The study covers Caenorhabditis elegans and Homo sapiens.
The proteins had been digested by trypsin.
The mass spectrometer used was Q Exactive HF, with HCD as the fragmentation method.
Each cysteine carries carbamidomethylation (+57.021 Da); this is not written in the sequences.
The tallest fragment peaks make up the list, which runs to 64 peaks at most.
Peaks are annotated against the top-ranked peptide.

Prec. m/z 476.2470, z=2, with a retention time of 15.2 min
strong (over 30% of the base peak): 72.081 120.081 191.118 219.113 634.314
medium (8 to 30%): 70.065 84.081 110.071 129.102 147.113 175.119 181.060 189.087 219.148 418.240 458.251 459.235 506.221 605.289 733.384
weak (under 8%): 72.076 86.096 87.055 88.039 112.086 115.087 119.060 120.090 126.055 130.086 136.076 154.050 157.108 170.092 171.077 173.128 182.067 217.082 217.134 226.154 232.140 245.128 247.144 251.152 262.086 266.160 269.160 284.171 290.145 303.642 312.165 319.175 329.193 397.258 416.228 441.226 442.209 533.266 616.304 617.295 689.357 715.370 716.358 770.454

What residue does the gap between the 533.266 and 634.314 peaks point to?
The distance between the peaks is 101.048, which fits the residue mass of threonine (T), 101.048.

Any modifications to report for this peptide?
No modification to report.

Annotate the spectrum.
147.113 = y1 +K, 418.240 = y3 +RD, 533.266 = y4 +D, 634.314 = y5 +T, 733.384 = y6 +V, 219.113 = b2 +AF, 129.102 = y1-H2O, 130.086 = y1-NH3, 616.304 = y5-H2O, 715.370 = y6-H2O, 716.358 = y6-NH3, 191.118 = a2, 189.087 = int TD-CO, 217.082 = int TD, 219.148 = int FV-CO, 247.144 = int FV, 72.081 = imm V, 84.081 = imm K-NH3, 88.039 = imm D, 112.086 = imm R-NH3, 120.081 = imm F

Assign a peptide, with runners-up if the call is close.
AFVTDRDK
Reliability: confident, 99%

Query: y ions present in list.
y1, y3, y4, y5 and y6.

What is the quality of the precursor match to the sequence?
Calculation gives m/z 476.2483, hence an error of -2.8 ppm.

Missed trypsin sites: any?
The sequence shows 1: after R6.